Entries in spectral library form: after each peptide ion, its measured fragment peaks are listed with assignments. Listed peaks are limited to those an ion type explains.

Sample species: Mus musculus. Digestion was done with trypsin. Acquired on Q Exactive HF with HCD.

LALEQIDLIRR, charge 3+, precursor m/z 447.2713
157.133 : 76 <a2> | 158.092 : 15 <y1-NH3> | 175.118 : 100 <y1> | 185.128 : 38 <b2> | 279.197 : 39 <y4²⁺> | 457.280 : 25 <y7²⁺>
521.803 : 37 <y8²⁺> | 540.362 : 6 <y4-NH3> | 557.385 : 16 <y4> | 578.342 : 63 <y9²⁺> | 613.860 : 48 <y10²⁺> | 655.384 : 18 <y5-NH3>
Assignment confidence: high, 99%

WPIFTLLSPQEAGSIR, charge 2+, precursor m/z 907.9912
120.081 : 21 <Imm-F> | 159.091 : 48 <Imm-W> | 175.118 : 23 <y1> | 183.149 : 34 <internal-PI-CO> | 201.122 : 6 <internal-LS> | 211.143 : 42 <internal-PI>
215.138 : 7 <internal-TL> | 256.143 : 22 <a2> | 261.158 : 3 <internal-IF> | 284.138 : 33 <b2> | 344.196 : 12 <internal-IFT-H2O> | 358.211 : 22 <y3-NH3>
362.208 : 3 <internal-IFT> | 379.209 : 3 <b3-H2O> | 397.221 : 46 <b3> | 432.254 : 6 <y4> | 459.260 : 17 <internal-PIFT> | 503.293 : 15 <y5>
516.295 : 3 <a4> | 544.286 : 6 <b4> | 572.342 : 11 <internal-PIFTL> | 645.338 : 3 <b5> | 760.395 : 3 <y7> | 840.424 : 6 <y8-NH3>
857.443 : 72 <y8> | 944.476 : 100 <y9> | 1057.559 : 77 <y10> | 1170.644 : 46 <y11> | 1271.688 : 57 <y12> | 1418.762 : 61 <y13>
1531.844 : 23 <y14> | 1628.891 : 9 <y15>
Assignment confidence: high, 99%

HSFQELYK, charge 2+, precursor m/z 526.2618
120.081 : 25 <Imm-F> | 129.102 : 74 <y1-H2O> | 130.086 : 61 <y1-NH3> | 136.075 : 100 <Imm-Y> | 147.112 : 74 <y1> | 197.103 : 15 <a2>
207.087 : 6 <b2-H2O> | 207.112 : 7 <internal-SF-CO> | 225.097 : 58 <b2> | 235.108 : 5 <internal-SF> | 250.616 : 5 <b4²⁺> | 258.107 : 20 <internal-QE>
276.134 : 15 <internal-FQ> | 292.165 : 7 <y2-H2O> | 310.175 : 48 <y2> | 354.156 : 9 <b3-H2O> | 363.165 : 8 <b6-NH3²⁺> | 371.189 : 12 <internal-QEL>
372.162 : 11 <b3> | 405.176 : 17 <internal-FQE> | 423.258 : 11 <y3> | 492.207 : 23 <internal-SFQE> | 500.223 : 24 <b4> | 517.258 : 11 <parent-H2O²⁺>
552.298 : 6 <y4> | 601.271 : 8 <a5> | 611.252 : 18 <b5-H2O> | 629.265 : 63 <b5> | 663.331 : 5 <y5-NH3> | 714.356 : 11 <a6>
724.340 : 15 <b6-H2O> | 742.349 : 22 <b6> | 827.424 : 16 <y6> | 914.458 : 29 <y7>
Assignment confidence: high, 99%